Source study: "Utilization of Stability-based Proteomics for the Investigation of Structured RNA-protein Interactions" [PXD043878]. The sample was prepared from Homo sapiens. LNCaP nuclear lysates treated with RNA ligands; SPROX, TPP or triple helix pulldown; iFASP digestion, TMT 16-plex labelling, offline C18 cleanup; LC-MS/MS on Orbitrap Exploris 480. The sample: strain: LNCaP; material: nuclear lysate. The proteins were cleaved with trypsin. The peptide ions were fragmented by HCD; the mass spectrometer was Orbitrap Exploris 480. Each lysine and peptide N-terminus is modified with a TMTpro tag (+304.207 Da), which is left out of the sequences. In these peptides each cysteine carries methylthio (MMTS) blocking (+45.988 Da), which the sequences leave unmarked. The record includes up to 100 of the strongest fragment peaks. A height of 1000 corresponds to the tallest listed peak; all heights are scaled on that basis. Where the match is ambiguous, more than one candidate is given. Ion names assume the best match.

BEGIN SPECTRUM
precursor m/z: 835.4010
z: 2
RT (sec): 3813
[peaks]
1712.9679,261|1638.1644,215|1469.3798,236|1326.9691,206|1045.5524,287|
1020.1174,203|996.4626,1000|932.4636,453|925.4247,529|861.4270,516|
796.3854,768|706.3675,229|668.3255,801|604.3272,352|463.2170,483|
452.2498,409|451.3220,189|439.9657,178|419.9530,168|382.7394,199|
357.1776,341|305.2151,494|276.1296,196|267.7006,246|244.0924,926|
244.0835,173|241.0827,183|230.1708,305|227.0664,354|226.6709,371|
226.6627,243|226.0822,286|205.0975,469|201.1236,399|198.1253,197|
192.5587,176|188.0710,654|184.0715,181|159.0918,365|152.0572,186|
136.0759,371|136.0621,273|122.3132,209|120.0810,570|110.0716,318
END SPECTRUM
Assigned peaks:
205.0975  y_1 +W
452.2498  b_1 +M[+15.9949]
668.3255  b_3 +TD
796.3854  b_4 +Q
925.4247  b_5 +E
996.4626  b_6 +A
604.3272  b_3-CH4SO
861.4270  b_5-CH4SO
932.4636  b_6-CH4SO
1045.5524  b_7-CH4SO
357.1776  int. IQD
159.0918  imm(W)
305.2151  intact tag
What it could be:
#1 M[+15.9949]TDQEAIQDLW, 99%
Mods: oxidation on M1
Calculated mass: 1668.7990 Da
Error: -6.9 ppm
Share of listed intensity explained: 42%
Cleavages seen: 6 of 10
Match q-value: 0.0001
Precursor neutral mass: 1668.787 Da